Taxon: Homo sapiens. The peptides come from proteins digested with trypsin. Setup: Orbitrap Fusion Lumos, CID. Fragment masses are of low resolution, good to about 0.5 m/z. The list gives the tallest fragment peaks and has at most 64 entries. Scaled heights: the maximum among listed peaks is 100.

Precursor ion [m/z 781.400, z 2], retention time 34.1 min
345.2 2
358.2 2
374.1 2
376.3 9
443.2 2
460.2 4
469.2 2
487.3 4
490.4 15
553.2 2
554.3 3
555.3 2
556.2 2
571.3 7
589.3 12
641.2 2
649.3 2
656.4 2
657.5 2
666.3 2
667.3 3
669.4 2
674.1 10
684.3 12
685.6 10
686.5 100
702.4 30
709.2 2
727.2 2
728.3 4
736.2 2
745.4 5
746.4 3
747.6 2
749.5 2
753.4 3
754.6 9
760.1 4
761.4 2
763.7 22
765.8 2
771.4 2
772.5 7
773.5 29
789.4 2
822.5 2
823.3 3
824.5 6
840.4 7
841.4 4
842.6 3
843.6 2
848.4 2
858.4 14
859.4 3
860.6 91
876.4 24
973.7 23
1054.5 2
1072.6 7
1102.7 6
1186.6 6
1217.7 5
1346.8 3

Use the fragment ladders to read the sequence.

Precursor m/z 781.400 at 2+ works out to 1560.785 Da neutral mass.

y ladder, read from the C-terminal end, beginning with water plus a proton (19.018):
y1 376.3: +357.3 = K(+229.16)
y2 490.4: +114.1 = N
y4 686.5: +196.1 = maybe P + V; order not shown
y5 773.5: +87.0 = S
y6 860.6: +87.1 = S
y7 973.7: +113.1 = L/I
y8 1102.7: +129.0 = E
y9 1217.7: +115.0 = D
y10 1346.8: +129.1 = E
Gap from the last y ion to MH+: 215.0 = maybe N + T, or Q + S; order not shown

b ladder as read from the N-terminus, with a proton (1.007) as the base:
b? 345.2: +344.2 = a gap of unknown composition
b? 460.2: +115.0 = D
b? 702.4: +242.2 = maybe E + L/I, or N + Q; order not shown
b? 789.4: +87.0 = S
b? 876.4: +87.0 = S
b? 1072.6: +196.2 = maybe P + V; order not shown
b? 1186.6: +114.0 = N
Final b -> MH+ less water: 357.2 = K(+229.16)

That gives [215.0 Da]EDELSS[196.2 Da]NK(+229.16); these steps do not settle the rest. Leu and Ile weigh the same, so both are written L.

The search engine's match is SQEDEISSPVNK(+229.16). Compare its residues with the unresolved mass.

215.0 = SQ (calculated 215.091)
196.2 = PV (calculated 196.121)
Whole peptide: calculated 1560.783 Da, measured 1560.785.

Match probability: 0.99
Assigned peaks: 686.5 y4+ | 860.6 y6+ | 702.4 b6+ | 773.5 y5+ | 876.4 b8+ | 973.7 y7+ | 490.4 y2+ | 858.4 b8-H2O+ | 684.3 b6-H2O+ | 589.3 b5+ or y3+ | 674.1 y10++ | 376.3 y1+ | 571.3 b5-H2O+ | 1072.6 b10+ | 1102.7 y8+ | 1186.6 b11+ | 1217.7 y9+ | 460.2 b4+ | 1346.8 y10+ | 345.2 b3+ | 1054.5 b10-H2O+ | 761.4 a7+ | 789.4 b7+ | 771.4 b7-H2O+